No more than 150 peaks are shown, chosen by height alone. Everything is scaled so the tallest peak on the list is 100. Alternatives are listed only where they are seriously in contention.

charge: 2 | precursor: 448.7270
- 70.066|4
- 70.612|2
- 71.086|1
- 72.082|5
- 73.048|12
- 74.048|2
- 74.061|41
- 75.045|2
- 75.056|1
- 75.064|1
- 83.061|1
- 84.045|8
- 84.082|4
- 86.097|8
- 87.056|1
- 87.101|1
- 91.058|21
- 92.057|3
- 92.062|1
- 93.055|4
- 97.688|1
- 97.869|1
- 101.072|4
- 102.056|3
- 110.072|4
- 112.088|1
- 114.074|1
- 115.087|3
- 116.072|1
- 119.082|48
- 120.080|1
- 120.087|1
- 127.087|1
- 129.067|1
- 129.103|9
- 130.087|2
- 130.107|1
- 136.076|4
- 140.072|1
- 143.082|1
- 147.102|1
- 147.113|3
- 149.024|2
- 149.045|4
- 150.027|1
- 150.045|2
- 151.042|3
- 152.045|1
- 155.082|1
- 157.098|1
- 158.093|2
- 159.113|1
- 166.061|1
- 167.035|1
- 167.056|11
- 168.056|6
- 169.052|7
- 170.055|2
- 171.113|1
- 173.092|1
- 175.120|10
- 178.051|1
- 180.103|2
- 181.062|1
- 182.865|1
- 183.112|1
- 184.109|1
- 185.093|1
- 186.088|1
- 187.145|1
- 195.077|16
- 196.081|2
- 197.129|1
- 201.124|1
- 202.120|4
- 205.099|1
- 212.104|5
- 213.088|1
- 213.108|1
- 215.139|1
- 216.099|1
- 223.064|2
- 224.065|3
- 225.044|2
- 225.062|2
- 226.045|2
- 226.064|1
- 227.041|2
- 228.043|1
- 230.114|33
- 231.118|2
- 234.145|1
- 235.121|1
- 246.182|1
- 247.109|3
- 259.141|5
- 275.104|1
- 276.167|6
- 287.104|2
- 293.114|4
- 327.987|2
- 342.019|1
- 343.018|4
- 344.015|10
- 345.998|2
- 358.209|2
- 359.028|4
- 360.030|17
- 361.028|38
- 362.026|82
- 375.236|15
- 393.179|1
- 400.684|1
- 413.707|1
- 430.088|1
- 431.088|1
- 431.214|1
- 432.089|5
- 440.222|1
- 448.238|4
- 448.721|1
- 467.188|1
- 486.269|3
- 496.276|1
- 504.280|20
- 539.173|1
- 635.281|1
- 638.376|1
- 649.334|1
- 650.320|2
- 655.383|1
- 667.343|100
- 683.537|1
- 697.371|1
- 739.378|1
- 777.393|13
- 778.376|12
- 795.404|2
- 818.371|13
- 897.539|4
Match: TQYEVTR
How sure: 0.99
Modified residues: none; Elemental formula: C38H61N11O14; Calculated monoisotopic mass: 895.4399 Da; Precursor error: -0.6 ppm; Explained intensity: 42%; Cleavages seen: 6 of 6; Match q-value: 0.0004; Protein's organism: Enterobacter cloacae
Interpreted peaks:
y(1) +R	175.120
y(2) +T	276.167
y(3) +V	375.236
y(4) +E	504.280
y(5) +Y	667.343
y(6) +Q	795.404
b(2) +TQ	230.114
b(3) +Y	393.179
y(1)-NH3	158.093
y(2)-NH3	259.141
y(3)-NH3	358.209
y(4)-H2O	486.269
y(5)-H2O	649.334
y(5)-NH3	650.320
y(6)-H2O	777.393
y(6)-NH3	778.376
b(2)-H2O	212.104
b(2)-NH3	213.088
a(1)	74.061
a(2)	202.120
int(VT-H2O)	183.112
int(VT)	201.124
int(YE-H2O)	275.104
int(YE)	293.114
imm V	72.082
imm E-H2O	84.045
imm Q	101.072
imm E	102.056
imm R-NH3	112.088
imm Y	136.076
a(1) iso1	75.064
b(2)-H2O iso1	213.108
b(2) iso1	231.118

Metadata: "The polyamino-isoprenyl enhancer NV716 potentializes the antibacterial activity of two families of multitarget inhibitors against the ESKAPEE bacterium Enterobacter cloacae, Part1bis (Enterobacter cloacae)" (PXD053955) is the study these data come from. The sample was prepared from Enterobacter cloacae. Sample conditions: strain: ATCC 23355; material: cell lysate; extract: streptavidin enrichment of click-labelled proteins. Digestion was done with trypsin. The instrument in this experiment was Q Exactive Plus. Processing: isotope clusters collapsed and converted to charge 1; other peaks left as measured.